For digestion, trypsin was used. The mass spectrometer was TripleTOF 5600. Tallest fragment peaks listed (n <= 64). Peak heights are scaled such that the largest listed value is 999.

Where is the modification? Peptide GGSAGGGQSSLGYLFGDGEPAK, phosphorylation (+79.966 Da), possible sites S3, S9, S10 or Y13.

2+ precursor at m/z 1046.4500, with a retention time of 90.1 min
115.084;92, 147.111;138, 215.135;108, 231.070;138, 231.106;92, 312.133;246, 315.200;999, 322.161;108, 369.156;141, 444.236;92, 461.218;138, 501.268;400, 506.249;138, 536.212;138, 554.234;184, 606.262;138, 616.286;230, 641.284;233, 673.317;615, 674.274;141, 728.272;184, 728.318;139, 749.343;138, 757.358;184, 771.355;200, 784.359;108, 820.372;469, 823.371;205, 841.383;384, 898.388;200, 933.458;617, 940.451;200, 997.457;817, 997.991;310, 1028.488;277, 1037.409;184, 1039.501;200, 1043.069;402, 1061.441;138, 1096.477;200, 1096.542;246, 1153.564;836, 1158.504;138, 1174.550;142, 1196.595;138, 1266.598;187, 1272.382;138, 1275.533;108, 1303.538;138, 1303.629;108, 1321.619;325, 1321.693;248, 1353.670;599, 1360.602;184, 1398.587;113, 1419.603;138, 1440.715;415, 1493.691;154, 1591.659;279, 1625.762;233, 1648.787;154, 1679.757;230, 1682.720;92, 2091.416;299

The modification is assigned to S3: GGS(ph)AGGGQSSLGYLFGDGEPAK. Ion evidence (y14 at 1440.715 and y16 at 1625.762) fits S3, not S9. y13 at 1353.670, y14 at 1440.715 and y16 at 1625.762 will fit S3 but will not fit S10. Looking at y11 at 1153.564, y13 at 1353.670 and y14 at 1440.715, the match is with S3, not with Y13.

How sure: almost certain
Fragment assignments: y1 at 147.111, b5-98 at 312.133, y3 at 315.200, b6-98 at 369.156, y5 at 501.268, b8-98 at 554.234, y6 at 616.286, y7 at 673.317, y8 at 820.372, b11-98 at 841.383, b12-98 at 898.388, y9 at 933.458, y20-98(2+) at 940.451, p-98(2+) at 997.457, y10 at 1096.542, y11 at 1153.564, b14-98 at 1174.550, b15-98 at 1321.619, y13 at 1353.670, b15 at 1419.603, y14 at 1440.715, b17-98 at 1493.691, b17 at 1591.659, y16 at 1625.762, b19-98 at 1679.757